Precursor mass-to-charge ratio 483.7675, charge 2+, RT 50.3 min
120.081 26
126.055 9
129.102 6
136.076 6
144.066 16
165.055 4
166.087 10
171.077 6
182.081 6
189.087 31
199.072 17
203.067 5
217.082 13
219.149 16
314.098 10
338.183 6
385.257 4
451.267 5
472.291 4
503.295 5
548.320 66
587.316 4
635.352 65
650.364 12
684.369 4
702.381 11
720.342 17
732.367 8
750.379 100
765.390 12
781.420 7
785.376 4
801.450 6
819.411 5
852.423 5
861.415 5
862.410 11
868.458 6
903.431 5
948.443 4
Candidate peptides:
#1 SKQASTVVF - 0.90
Calculated mass: 965.5182 Da
Mass error: +2.3 ppm
Share of listed intensity explained: 10%
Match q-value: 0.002
Protein match: E3 UFM1-protein ligase 1 (UFL1, O94874)
Taxon: Homo sapiens
Fragment assignments: 166.087: y1, 702.381: b7, 801.450: b8, 684.369: b7-H2O, 120.081: immonium F

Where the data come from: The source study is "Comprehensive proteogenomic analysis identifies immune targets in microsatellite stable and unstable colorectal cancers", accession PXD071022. Taxonomy: Homo sapiens. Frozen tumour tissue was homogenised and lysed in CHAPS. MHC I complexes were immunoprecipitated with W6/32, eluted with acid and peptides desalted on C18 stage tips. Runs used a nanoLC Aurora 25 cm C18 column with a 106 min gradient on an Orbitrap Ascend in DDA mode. Conditions of this sample: material: primary tumor tissue (colon); clinical group: colorectal adenocarcinoma; extract: HLA class I peptides (W6/32 immunoprecipitation). Was there a digestion step? No, the peptides were measured without protease treatment. The mass spectrometer was Orbitrap Ascend.